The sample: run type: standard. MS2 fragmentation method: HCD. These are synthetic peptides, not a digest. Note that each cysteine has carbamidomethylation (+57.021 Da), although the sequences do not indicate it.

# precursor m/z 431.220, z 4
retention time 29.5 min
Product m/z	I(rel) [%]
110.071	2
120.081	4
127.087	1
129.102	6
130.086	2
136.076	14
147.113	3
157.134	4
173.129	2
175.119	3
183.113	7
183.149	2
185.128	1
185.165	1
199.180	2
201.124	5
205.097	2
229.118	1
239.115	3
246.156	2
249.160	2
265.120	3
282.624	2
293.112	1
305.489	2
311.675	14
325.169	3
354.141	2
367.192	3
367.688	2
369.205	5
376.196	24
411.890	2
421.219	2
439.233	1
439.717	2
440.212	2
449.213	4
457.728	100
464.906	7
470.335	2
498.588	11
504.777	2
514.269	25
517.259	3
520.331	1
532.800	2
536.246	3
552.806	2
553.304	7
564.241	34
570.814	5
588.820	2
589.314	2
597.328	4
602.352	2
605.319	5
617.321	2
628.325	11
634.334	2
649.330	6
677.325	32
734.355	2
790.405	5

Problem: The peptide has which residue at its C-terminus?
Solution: Arginine [R].

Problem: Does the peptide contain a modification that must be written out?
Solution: No modifications to list.

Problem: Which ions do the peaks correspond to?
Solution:
m/z 175.119: y1
m/z 246.156: y2
m/z 311.675: y5 2+
m/z 376.196: y6 2+
m/z 457.728: y7 2+
m/z 305.489: y7 3+
m/z 514.269: y8 2+
m/z 570.814: y9 2+
m/z 628.325: y10 2+
m/z 464.906: y11 3+
m/z 498.588: y12 3+
m/z 229.118: b2
m/z 605.319: y5-NH3
m/z 734.355: y6-NH3
m/z 367.192: y6-H2O 2+
m/z 449.213: b4-H2O
m/z 564.241: b5-H2O
m/z 282.624: b5-H2O 2+
m/z 677.325: b6-H2O
m/z 790.405: b7-H2O
m/z 201.124: a2
m/z 239.115: internal-TH
m/z 265.120: internal-YE-CO
m/z 293.112: internal-YE
m/z 354.141: internal-THD
m/z 110.071: Imm-H
m/z 136.076: Imm-Y

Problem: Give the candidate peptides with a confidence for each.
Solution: EVTHDLLYEGYRAR (secure)

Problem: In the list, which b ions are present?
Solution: b2.